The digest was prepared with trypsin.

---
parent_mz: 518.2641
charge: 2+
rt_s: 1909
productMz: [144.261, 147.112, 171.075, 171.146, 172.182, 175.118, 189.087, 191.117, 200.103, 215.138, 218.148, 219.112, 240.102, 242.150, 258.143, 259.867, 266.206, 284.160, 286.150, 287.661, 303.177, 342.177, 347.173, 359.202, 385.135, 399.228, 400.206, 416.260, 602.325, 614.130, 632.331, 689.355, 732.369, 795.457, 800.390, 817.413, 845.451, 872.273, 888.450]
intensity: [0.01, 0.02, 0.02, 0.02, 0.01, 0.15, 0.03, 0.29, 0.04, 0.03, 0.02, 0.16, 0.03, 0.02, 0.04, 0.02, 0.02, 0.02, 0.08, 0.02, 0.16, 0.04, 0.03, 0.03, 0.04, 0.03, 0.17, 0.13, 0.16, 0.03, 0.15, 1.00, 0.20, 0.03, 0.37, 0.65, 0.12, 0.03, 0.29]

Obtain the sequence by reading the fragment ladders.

Taking the precursor at m/z 518.2641 with its charge of 2+, we get a neutral mass of 1034.514 Da.

With water plus a proton (19.018) as the starting point, the y ladder from the C-terminus reads:
y1 175.118: +156.100 = R
y2 303.177: +128.059 = Q
y3 416.260: +113.083 = L/I
y5 632.331: +216.071 = a mass that would fit D + T, or E + S
y6 689.355: +57.024 = G
y7 817.413: +128.058 = Q
y8 888.450: +71.037 = A
How far from the last y ion to MH+? 147.07 = F

With a proton (1.007) as the starting point, the b ladder from the N-terminus reads:
b2 219.112: +218.105 = a mass that would fit A + F
b3 347.173: +128.061 = Q

Partial sequence: FAQG<gap 216.071>LQR. Mass does not tell L from I, so L stands for either.

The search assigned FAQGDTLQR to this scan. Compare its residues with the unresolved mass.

216.071 Da is DT, whose residues add up to 216.075.
Calculated mass 1034.515 Da; observed 1034.514 Da.

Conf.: 99%
Identified fragments: 175.118 -> y1 | 303.177 -> y2 | 416.260 -> y3 | 632.331 -> y5 | 689.355 -> y6 | 817.413 -> y7 | 888.450 -> y8 | 219.112 -> b2 | 347.173 -> b3 | 286.150 -> y2-NH3 | 800.390 -> y7-NH3 | 400.206 -> y7-H2O(2+) | 191.117 -> a2 | 200.103 -> int. AQ | 215.138 -> int. TL | 242.150 -> int. LQ